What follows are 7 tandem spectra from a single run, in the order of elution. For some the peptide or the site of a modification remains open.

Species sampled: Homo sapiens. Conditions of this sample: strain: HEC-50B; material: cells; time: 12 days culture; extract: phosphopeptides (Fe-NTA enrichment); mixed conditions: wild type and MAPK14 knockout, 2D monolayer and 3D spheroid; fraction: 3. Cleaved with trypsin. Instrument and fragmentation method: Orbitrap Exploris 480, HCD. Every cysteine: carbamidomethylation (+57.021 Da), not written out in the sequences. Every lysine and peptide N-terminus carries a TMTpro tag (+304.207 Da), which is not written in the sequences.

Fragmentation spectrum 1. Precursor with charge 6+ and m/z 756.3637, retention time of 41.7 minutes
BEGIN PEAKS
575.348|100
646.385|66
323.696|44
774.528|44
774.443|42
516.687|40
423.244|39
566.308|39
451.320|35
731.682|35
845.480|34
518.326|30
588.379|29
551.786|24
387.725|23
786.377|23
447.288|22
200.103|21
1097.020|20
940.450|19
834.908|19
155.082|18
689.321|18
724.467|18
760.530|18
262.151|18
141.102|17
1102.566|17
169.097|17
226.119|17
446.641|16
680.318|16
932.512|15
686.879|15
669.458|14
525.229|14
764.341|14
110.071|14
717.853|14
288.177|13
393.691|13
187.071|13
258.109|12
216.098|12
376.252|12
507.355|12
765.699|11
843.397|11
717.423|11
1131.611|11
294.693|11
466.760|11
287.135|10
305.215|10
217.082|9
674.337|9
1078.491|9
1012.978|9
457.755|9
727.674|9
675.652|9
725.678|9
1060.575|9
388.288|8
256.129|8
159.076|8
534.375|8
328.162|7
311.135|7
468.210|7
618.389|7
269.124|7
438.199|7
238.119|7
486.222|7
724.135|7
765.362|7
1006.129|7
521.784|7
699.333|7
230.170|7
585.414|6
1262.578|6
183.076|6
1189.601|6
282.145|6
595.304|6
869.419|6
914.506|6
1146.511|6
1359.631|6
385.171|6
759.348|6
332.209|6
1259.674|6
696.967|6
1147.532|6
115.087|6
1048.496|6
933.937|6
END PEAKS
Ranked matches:
- AAAGAQASQAQLGEAAGPASETPAGTES(ph)PHSSASPCQEHK (prob. 98%)
Fragment annotation: 451.32 is y1, 588.38 is y2, 294.69 is y2++, 717.42 is y3, 423.24 is y4++, 1102.57 is y6, 551.79 is y6++, 1189.60 is y7, 595.30 is y7++, 674.34 is y9++, 717.85 is y10++, 786.38 is y11++, 834.91 is y12++, 764.34 is y18+++, 376.25 is b1, 447.29 is b2, 518.33 is b3, 575.35 is b4, 646.39 is b5, 774.44 is b6, 845.48 is b7, 932.51 is b8, 1060.58 is b9, 1131.61 is b10, 1259.67 is b11, 869.42 is y13-H3PO4++, 933.94 is y14-H3PO4++, 1012.98 is y16-H3PO4++, 1048.50 is y17-H3PO4++, 1097.02 is y18-H3PO4++, 914.51 is b8-H2O, 618.39 is a5, 141.10 is int. PA-CO, 155.08 is int. GP, 159.08 is int. AS, 169.10 is int. PA, 187.07 is int. GE, 200.10 is int. AQ, 216.10 is int. SQ, 217.08 is int. SE, 226.12 is int. AGP, 238.12 is int. PAS-H2O, 256.13 is int. PAS, 258.11 is int. QE, 269.12 is int. QAS-H2O, 287.14 is int. QAS, 328.16 is int. QAQ, 385.17 is int. PASE, 486.22 is int. PASET, 110.07 is imm. H, 305.22 is intact tag

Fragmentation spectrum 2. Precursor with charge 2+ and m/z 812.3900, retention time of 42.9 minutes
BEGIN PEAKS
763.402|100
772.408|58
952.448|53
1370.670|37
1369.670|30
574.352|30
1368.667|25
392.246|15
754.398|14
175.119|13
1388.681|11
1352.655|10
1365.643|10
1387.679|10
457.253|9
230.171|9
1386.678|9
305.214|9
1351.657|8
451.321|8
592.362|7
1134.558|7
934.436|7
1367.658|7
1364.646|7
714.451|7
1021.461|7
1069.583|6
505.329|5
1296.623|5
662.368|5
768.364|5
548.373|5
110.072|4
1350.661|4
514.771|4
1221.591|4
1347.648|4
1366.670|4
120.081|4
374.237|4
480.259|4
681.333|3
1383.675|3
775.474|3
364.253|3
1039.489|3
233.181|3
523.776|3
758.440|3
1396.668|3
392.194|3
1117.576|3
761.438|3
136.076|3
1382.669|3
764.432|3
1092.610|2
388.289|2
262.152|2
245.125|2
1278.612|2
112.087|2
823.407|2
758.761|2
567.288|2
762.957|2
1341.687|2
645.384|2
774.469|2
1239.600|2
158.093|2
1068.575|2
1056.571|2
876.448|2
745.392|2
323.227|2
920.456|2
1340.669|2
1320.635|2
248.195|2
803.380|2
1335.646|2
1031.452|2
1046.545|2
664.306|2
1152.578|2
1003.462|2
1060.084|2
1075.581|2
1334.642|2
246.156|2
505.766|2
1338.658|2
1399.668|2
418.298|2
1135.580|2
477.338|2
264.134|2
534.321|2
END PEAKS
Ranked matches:
- SLS(ph)PSSNSAFSR (prob. 95%)
Fragment annotation: 175.12 is y1, 262.15 is y2, 480.26 is y4, 567.29 is y5, 681.33 is y6, 768.36 is y7, 952.45 is y9, 392.25 is b1, 505.33 is b2, 158.09 is y1-NH3, 245.13 is y2-NH3, 392.19 is y3-NH3, 664.31 is y6-NH3, 934.44 is y9-H2O, 1021.46 is y10-H3PO4, 1134.56 is y11-H3PO4, 574.35 is b3-H3PO4, 758.44 is b5-H3PO4, 1039.49 is b7-H2O, 1046.55 is b8-H3PO4, 1117.58 is b9-H3PO4, 364.25 is a1, 477.34 is a2, 763.40 is prec-H3PO4++, 803.38 is prec-H2O++, 112.09 is imm. R-NH3, 120.08 is imm. F, 305.21 is intact tag

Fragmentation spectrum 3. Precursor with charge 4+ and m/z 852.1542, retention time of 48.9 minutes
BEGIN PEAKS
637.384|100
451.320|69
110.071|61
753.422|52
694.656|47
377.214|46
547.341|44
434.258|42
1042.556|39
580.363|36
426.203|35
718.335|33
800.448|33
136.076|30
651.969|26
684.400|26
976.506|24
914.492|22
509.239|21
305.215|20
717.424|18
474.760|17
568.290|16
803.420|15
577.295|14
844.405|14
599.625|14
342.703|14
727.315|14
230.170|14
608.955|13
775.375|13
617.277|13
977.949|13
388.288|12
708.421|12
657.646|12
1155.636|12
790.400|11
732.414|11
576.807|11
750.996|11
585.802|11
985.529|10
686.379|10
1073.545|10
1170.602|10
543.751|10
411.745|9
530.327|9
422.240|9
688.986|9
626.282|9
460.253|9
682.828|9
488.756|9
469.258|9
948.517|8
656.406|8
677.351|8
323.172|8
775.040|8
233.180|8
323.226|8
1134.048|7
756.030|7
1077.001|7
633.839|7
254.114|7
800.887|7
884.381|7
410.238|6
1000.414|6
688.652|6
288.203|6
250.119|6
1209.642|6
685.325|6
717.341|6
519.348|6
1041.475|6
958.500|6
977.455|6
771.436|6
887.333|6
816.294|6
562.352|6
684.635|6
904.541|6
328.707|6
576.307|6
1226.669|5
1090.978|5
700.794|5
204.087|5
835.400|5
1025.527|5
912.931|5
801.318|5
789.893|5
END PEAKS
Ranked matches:
- ELHS(ph)PSSELSSCSHEQALGANYGEK (prob. 95%)
Fragment annotation: 451.32 is y1, 580.36 is y2, 637.38 is y3, 800.45 is y4, 914.49 is y5, 985.53 is y6, 1042.56 is y7, 1155.64 is y8, 1226.67 is y9, 434.26 is b1, 547.34 is b2, 684.40 is b3, 342.70 is b3++, 426.20 is b4++, 626.28 is b8++, 682.83 is b9++, 684.64 is b15+++, 727.32 is b16+++, 751.00 is b17+++, 562.35 is y2-H2O, 1025.53 is y7-NH3, 1209.64 is y9-NH3, 753.42 is b4-H3PO4, 377.21 is b4-H3PO4++, 469.26 is b6-H3PO4++, 509.24 is b6-H2O++, 577.30 is b8-H3PO4++, 617.28 is b8-H2O++, 633.84 is b9-H3PO4++, 677.35 is b10-H3PO4++, 717.34 is b10-H2O++, 800.89 is b12-H3PO4++, 844.41 is b13-H3PO4++, 884.38 is b13-H2O++, 912.93 is b14-H3PO4++, 977.46 is b15-H3PO4++, 1041.48 is b16-H3PO4++, 1077.00 is b17-H3PO4++, 519.35 is a2, 656.41 is a3, 110.07 is imm. H, 136.08 is imm. Y, 305.22 is intact tag, 977.95 is b15-H3PO4++ M+1

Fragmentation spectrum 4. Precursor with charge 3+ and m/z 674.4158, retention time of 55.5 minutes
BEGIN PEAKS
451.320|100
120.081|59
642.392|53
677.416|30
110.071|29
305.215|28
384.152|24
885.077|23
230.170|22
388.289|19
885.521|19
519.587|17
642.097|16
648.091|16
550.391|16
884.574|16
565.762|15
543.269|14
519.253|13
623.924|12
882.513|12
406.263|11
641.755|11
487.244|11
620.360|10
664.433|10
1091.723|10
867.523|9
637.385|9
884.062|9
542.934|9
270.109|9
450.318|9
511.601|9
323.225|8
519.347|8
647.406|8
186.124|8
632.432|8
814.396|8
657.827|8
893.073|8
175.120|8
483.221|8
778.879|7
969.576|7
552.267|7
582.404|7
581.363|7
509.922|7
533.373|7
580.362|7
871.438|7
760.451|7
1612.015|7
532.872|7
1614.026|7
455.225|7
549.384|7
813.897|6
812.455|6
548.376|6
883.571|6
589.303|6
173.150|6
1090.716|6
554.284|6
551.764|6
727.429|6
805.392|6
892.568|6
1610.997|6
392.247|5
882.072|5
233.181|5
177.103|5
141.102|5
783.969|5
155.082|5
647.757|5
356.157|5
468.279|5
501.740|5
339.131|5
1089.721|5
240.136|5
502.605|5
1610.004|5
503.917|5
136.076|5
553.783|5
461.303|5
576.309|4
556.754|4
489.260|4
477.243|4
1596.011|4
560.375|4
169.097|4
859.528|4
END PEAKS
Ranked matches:
- TILKVT(ph)PEK (prob. 99%)
Fragment annotation: 451.32 is y1, 580.36 is y2, 677.42 is y3, 406.26 is b1, 519.35 is b2, 632.43 is b3, 532.87 is b4++, 582.40 is b5++, 760.45 is y4-H3PO4, 859.53 is y5-H3PO4, 623.92 is b6-H3PO4++, 641.76 is prec-H3PO4+++, 305.22 is intact tag, 533.37 is b4++ M+1

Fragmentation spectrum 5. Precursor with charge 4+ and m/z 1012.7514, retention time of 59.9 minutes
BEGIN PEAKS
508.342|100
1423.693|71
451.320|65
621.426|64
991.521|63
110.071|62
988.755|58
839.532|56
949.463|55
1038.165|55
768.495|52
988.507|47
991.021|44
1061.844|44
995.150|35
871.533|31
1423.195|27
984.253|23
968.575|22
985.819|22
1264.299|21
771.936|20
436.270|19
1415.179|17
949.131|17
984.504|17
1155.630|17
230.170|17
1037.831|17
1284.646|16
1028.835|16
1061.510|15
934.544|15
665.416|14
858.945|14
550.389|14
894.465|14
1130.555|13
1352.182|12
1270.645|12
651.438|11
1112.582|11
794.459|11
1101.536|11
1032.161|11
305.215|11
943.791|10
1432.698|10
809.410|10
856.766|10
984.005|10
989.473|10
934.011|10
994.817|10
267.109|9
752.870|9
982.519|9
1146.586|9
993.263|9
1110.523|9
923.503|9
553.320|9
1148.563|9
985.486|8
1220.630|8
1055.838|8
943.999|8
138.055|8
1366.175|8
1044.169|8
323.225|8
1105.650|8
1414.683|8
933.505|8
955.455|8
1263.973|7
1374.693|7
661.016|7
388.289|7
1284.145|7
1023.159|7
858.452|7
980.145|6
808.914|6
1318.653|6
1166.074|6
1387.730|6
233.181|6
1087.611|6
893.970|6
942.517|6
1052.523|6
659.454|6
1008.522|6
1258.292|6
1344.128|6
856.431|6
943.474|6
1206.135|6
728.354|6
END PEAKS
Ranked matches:
- VVRPDSELGERPPEDNQS(ph)FQYDHEAFLGK (prob. 98%)
Fragment annotation: 451.32 is y1, 508.34 is y2, 621.43 is y3, 768.50 is y4, 839.53 is y5, 968.58 is y6, 553.32 is y7++, 659.45 is b3, 871.53 is b5, 436.27 is b5++, 1087.61 is b7, 771.94 is b11++, 933.51 is b14++, 991.02 is b15++, 661.02 is b15+++, 985.49 is y14-H3PO4++, 1146.59 is b18-H3PO4++, 1284.15 is b20-H3PO4++, 1423.20 is b22-H3PO4++, 110.07 is imm. H, 305.22 is intact tag, 934.01 is b14++ M+1, 991.52 is b15++ M+1, 1284.65 is b20-H3PO4++ M+1, 1423.69 is b22-H3PO4++ M+1

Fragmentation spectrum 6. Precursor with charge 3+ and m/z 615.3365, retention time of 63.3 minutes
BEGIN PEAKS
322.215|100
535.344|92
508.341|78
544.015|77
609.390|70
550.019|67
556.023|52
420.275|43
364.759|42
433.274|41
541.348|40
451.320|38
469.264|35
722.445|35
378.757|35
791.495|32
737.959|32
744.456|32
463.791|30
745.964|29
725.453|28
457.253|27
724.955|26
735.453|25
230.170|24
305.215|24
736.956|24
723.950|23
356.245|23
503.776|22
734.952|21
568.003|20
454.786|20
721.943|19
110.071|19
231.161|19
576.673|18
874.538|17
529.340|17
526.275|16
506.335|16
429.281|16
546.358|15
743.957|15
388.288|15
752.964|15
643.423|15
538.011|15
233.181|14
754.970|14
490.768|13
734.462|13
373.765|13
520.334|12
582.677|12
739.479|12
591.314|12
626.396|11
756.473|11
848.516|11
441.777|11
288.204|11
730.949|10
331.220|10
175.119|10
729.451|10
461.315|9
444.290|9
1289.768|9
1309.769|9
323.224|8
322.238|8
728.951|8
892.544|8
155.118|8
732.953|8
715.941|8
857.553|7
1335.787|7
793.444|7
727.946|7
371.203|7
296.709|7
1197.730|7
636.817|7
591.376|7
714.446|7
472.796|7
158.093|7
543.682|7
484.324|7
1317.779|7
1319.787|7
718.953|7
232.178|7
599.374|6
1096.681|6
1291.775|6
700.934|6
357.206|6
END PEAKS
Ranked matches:
- RLS(ph)ITS(ph)LTGK (prob. 75%)
- RLS(ph)ITSLT(ph)GK (prob. 20%)
The peaks do not settle the modification site.
Fragment annotation (first sequence): 451.32 is y1, 508.34 is y2, 609.39 is y3, 461.32 is b1, 231.16 is b1++, 371.20 is b3++, 591.38 is y3-H2O, 791.50 is y5-H3PO4, 892.54 is y6-H3PO4, 643.42 is b3-H3PO4, 322.22 is b3-H3PO4++, 378.76 is b4-H3PO4++, 857.55 is b5-H3PO4, 429.28 is b5-H3PO4++, 469.26 is b5-H2O++, 582.68 is prec-H3PO4+++, 305.22 is intact tag

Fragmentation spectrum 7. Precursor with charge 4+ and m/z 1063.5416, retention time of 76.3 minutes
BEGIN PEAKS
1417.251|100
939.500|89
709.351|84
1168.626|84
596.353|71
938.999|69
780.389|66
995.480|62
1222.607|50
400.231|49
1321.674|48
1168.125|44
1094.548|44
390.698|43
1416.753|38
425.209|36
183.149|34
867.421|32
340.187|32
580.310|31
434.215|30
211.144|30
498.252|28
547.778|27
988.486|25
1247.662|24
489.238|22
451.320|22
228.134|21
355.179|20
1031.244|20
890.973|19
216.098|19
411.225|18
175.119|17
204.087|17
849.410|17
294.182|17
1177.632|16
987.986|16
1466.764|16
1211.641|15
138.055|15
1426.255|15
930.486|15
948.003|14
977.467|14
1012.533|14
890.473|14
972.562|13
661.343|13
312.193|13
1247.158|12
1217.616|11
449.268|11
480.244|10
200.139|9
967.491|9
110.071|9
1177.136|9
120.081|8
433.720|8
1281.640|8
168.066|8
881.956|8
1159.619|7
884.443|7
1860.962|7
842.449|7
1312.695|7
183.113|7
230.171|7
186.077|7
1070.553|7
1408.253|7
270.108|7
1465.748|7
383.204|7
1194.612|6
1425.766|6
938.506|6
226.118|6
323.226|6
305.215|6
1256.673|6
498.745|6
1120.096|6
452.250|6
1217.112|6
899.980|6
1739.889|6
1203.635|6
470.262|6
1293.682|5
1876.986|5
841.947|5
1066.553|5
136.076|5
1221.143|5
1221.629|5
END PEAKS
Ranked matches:
- GSMEASQVQVPLEASPITFPPPCAPERPPIS(ph)PVPGAR (prob. 99%)
Fragment annotation: 175.12 is y1, 400.23 is y4, 596.35 is y6, 987.99 is y18++, 1217.11 is y22++, 1465.75 is y27++, 449.27 is b2, 580.31 is b3, 709.35 is b4, 780.39 is b5, 867.42 is b6, 995.48 is b7, 1094.55 is b8, 1222.61 is b9, 1321.67 is b10, 383.20 is y4-NH3, 972.56 is y10-H3PO4, 841.95 is y16-H3PO4++, 890.47 is y17-H3PO4++, 1876.99 is y18-H3PO4, 939.00 is y18-H3PO4++, 1012.53 is y19-H3PO4++, 1168.13 is y22-H3PO4++, 1211.64 is y23-H3PO4++, 1247.16 is y24-H3PO4++, 1416.75 is y27-H3PO4++, 849.41 is b6-H2O, 977.47 is b7-H2O, 967.49 is a7, 1066.55 is a8, 1194.61 is a9, 1293.68 is a10, 183.15 is int. PL-CO, 200.14 is int. QV-CO, 211.14 is int. PL, 216.10 is int. SQ, 226.12 is int. PGA, 228.13 is int. QV, 294.18 is int. PVP, 312.19 is int. PIT, 340.19 is int. PLE, 411.23 is int. PLEA, 120.08 is imm. F, 305.22 is intact tag, 842.45 is y16-H3PO4++ M+1, 890.97 is y17-H3PO4++ M+1, 939.50 is y18-H3PO4++ M+1, 988.49 is y18++ M+1, 1168.63 is y22-H3PO4++ M+1, 1217.62 is y22++ M+1, 1247.66 is y24-H3PO4++ M+1, 1417.25 is y27-H3PO4++ M+1